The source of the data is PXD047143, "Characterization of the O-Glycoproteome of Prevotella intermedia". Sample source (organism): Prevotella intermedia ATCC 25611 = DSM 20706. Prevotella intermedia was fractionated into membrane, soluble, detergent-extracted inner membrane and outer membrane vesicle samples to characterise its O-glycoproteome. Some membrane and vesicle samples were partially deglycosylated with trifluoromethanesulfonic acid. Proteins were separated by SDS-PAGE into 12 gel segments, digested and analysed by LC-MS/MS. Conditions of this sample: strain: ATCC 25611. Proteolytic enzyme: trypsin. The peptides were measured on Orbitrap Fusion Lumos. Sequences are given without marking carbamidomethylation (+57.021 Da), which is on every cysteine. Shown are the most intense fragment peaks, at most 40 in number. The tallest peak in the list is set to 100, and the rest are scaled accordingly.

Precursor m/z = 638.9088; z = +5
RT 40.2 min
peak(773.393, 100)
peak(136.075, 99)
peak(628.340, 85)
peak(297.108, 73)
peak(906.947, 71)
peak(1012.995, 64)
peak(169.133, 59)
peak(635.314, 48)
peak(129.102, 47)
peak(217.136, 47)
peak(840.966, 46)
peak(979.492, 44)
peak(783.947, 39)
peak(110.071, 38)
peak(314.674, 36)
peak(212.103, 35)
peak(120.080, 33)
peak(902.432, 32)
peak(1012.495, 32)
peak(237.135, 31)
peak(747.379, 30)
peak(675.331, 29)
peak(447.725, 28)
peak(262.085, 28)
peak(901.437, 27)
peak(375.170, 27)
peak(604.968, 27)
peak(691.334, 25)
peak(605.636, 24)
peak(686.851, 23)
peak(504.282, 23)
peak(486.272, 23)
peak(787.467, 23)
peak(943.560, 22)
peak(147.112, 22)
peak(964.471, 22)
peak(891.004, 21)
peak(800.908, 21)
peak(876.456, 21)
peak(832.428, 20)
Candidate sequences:
  LMATHHPFTMPNPDDLHLLDEHPEQVR - 90%
Monoisotopic mass: 3189.5124 Da
Precursor mass error: -1.5 ppm
Share of listed intensity explained: 36%
Source protein: Aspartate--tRNA ligase (aspS, A0A2D3NFK7)
Residues: 443-469
Taxon: Prevotella intermedia
Neutral mass: 3189.508 Da
Peak labels: [(110.071, "Imm-H"), (120.080, "Imm-F"), (217.136, "a(2)"), (314.674, "y(5)^2+"), (447.725, "y(7)^2+"), (604.968, "y(15)^3+"), (628.340, "y(5)"), (675.331, "y(17)^3+"), (686.851, "y(11)^2+"), (691.334, "b(6)"), (800.908, "y(13)^2+"), (906.947, "y(15)^2+"), (1012.495, "y(17)^2+"), (1012.995, "y(17)^2+ M+1")]